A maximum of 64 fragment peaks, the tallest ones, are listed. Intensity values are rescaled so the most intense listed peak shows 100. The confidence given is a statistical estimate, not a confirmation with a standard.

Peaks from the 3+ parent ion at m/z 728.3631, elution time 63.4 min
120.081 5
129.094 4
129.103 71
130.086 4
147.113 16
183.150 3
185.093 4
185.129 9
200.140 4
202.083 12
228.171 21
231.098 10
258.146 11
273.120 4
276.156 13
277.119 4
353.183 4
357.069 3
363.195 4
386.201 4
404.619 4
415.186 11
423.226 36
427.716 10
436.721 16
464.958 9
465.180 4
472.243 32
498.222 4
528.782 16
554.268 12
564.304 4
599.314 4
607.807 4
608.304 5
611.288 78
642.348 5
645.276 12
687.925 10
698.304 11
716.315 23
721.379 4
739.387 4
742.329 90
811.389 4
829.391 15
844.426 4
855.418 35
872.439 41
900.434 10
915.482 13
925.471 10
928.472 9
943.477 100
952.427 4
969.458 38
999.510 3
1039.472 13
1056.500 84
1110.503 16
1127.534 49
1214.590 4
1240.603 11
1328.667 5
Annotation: 120.081 = Imm-F; 129.103 = y1-H2O; 130.086 = y1-NH3; 147.113 = y1; 185.093 = internal-PS; 185.129 = internal-AL; 202.083 = internal-SN; 228.171 = b2; 231.098 = internal-TE; 258.146 = y2-H2O; 273.120 = internal-ASN; 276.156 = y2; 277.119 = internal-FE; 363.195 = b7-H2O²⁺; 415.186 = internal-PSTE; 423.226 = y3; 427.716 = b8-H2O²⁺; 436.721 = b8²⁺; 465.180 = internal-GMFE; 472.243 = b9²⁺; 528.782 = b10²⁺; 554.268 = y4; 564.304 = b11²⁺; 599.314 = b12-NH3²⁺; 611.288 = y5; 642.348 = b6; 645.276 = internal-PSTETE; 721.379 = b14²⁺; 742.329 = y6; 855.418 = y7; 872.439 = b8; 915.482 = a9; 925.471 = b9-H2O; 943.477 = b9; 952.427 = y8-NH3; 969.458 = y8; 1039.472 = y9-NH3; 1056.500 = y9; 1110.503 = y10-NH3; 1127.534 = y10; 1240.603 = y11; 1328.667 = b13
Proposed peptides:
- KVPSTETEALASNLMGMFEK [almost certain, 99%]
Species: Homo sapiens | Measured neutral mass: 2182.067 Da | Residues whose order the peaks leave open: K1-V2, P3-E6, T7-E8

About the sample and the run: The specimen is from Homo sapiens. How were the ions fragmented? By HCD.